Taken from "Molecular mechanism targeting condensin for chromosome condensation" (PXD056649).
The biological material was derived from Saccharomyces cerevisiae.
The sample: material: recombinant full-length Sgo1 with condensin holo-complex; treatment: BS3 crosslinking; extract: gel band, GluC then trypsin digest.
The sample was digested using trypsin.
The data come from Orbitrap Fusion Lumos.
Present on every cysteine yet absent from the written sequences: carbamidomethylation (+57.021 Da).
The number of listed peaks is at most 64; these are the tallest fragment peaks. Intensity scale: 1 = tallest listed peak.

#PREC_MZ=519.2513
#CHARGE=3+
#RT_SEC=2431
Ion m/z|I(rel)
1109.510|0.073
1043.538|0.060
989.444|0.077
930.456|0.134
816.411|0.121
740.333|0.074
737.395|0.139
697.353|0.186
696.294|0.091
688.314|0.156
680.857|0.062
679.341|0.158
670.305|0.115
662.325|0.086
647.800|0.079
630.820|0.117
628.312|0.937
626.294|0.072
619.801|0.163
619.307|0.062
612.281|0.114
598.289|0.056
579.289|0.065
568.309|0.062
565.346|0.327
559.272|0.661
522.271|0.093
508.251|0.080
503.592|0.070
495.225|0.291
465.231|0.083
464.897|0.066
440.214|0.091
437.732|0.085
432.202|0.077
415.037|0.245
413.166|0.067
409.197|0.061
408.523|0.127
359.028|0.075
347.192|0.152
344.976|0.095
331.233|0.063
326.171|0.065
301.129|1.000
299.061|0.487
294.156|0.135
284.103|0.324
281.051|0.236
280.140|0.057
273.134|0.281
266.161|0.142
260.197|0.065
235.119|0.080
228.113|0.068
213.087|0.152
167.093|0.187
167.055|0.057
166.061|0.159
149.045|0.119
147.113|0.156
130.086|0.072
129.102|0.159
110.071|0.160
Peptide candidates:
* YHPDINKEPDAEK - 0.99
Modifications: none
Elemental formula: C68H102N18O24
Matched intensity: 54%
Backbone bonds with an ion: 9 of 12
Protein match: DnaJ homolog 1, mitochondrial (MDJ1, P35191)
Species: Saccharomyces cerevisiae
Measured neutral mass: 1554.732 Da
Residues the ladder does not order: P3-D4, P9-D10, A11-E12
Explained peaks:
147.113 y1+
347.192 y3+
559.272 y5+
280.140 y5++
688.314 y6+
816.411 y7+
930.456 y8+
1043.538 y9+
522.271 y9++
628.312 y11++
464.897 y12+++
301.129 b2+
626.294 b5+
740.333 b6+
129.102 y1-H2O+
130.086 y1-NH3+
670.305 y6-H2O+
619.307 y11-H2O++
619.801 y11-NH3++
273.134 a2+
213.087 internal PD
235.119 internal HP
326.171 internal PDI
413.166 internal EPDA
440.214 internal PDIN
568.309 internal PDINK
697.353 internal PDINKE
110.071 Imm-H
465.231 y12+++ isotope